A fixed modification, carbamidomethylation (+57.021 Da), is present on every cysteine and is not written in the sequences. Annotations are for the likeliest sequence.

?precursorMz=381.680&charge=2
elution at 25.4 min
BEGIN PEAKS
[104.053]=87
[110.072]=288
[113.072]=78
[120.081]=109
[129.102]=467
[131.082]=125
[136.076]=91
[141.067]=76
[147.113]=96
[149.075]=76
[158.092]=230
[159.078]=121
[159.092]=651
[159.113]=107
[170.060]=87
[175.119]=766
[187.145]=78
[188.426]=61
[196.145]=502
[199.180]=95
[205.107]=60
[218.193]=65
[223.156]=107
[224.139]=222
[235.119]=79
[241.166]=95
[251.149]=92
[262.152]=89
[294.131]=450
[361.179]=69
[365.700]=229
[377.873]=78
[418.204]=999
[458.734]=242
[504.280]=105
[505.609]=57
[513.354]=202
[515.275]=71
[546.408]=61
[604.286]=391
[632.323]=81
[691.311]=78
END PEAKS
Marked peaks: y4+ at 418.204, y1+ at 175.119, immonium W at 159.092, y5-NH3++ at 294.131, y5+ at 604.286, y1-NH3+ at 158.092, a2+ at 131.082, b2+ at 159.078, y6+ at 691.311, b2-H2O+ at 141.067, y3+ at 361.179
Assignment: ASWGADR
Conf.: 0.99
Elemental formula: C32H47N11O11
Intensity explained: 49%
Protein's organism: Homo sapiens
Order taken from the database: A5-D6

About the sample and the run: The sample derives from Homo sapiens. The sample: run type: fraction series; material: kidney cortex biopsy, pooled; fraction: gel slice 07. Enzyme used for proteolysis: trypsin. The data come from Q Exactive HF.